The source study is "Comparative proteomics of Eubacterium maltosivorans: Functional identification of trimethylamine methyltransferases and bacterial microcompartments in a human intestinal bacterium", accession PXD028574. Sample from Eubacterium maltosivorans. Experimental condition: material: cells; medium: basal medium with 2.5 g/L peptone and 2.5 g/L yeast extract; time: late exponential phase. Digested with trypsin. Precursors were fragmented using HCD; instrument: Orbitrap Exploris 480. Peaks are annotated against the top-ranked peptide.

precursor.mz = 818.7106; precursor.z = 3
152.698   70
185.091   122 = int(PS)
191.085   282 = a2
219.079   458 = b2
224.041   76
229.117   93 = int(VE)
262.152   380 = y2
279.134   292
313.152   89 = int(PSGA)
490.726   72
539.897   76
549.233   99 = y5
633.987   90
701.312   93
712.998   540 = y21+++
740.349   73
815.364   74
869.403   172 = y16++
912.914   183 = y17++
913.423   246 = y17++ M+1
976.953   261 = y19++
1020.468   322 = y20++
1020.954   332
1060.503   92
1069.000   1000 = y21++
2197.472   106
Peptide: SMVPSGASTGAFEAVELRDGDDSR
Est. probability: 90%
Molecular formula: C100H160N30O40S
Monoisotopic mass: 2453.1129 Da
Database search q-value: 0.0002